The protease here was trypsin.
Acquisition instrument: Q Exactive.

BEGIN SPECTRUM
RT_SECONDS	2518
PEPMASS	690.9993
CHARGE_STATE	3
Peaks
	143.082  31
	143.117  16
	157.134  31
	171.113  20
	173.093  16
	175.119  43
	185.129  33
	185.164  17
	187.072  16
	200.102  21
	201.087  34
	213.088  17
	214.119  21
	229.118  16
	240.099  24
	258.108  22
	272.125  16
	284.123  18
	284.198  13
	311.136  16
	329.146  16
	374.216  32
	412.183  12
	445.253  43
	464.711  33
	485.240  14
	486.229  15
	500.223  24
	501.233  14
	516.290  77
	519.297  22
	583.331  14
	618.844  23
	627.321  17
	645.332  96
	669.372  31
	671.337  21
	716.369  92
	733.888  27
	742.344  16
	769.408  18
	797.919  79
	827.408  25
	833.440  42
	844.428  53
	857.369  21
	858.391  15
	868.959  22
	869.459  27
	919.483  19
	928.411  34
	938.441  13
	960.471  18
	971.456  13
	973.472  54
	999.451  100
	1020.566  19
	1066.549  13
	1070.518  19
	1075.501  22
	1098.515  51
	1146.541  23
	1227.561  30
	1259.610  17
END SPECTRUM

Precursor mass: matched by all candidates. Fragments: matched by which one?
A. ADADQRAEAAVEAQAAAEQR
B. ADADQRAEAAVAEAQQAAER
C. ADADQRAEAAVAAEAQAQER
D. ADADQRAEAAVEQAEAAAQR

D = ADADQRAEAAVEQAEAAAQR.

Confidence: firm
What each peak is: b10 (999.451), y6 (645.332), y7 (716.369), y5 (516.290), y9 (973.472), y8 (844.428), b11 (1098.515), y4 (445.253), y1 (175.119), b9 (928.411), internal AE (201.087), b9++ (464.711), y3 (374.216), internal AA (143.082), b12 (1227.561), y8-NH3 (827.408), b3-H2O (240.099), b10++ (500.223), b3 (258.108), b8 (857.369), internal AAA (214.119), internal QA (200.102), internal AV (171.113), a11 (1070.518), y6-H2O (627.321), internal AEA (272.125), internal AV-CO (143.117), internal AE-CO (173.093), b2 (187.072), internal EQA (329.146), internal EQA-H2O (311.136), internal VE (229.118), a10 (971.456)